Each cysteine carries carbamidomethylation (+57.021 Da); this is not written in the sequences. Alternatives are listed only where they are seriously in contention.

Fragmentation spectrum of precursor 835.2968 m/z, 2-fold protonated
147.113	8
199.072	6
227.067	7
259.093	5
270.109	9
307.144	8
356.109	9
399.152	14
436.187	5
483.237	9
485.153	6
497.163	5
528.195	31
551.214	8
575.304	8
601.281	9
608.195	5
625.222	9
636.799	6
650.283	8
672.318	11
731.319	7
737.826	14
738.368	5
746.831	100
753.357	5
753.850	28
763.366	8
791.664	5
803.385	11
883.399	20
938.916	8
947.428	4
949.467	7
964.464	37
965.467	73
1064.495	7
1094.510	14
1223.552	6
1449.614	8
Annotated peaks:
147.113	y(1)+ +K
575.304	y(5)+
270.109	b(3)-H3PO4+
399.152	b(4)-H3PO4+
528.195	b(5)-H3PO4+
Possible identities: {"AS(ph)EEEPEY(ph)GEEIK": "90%"}
Modified residues: phosphorylation on S2 and phosphorylation on Y8; Formula: C64H98N14O34P2; Precursor mass error: -3.3 ppm; Protein match: Secretogranin-1 (CHGB, P05060); Taxon: Homo sapiens; Neutral mass: 1668.579 Da; Stretches of unproven order: A1-Y8, G9-I12

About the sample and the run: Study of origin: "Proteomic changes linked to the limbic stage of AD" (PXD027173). Source species: Homo sapiens. Conditions of this sample: material: brain tissue, entorhinal cortex; clinical group: Alzheimer's disease (Braak stage III-IV); extract: Fe(III)-IMAC phosphopeptide enrichment. The digestion used trypsin. MS2 spectra: HCD, acquired on Q Exactive HF.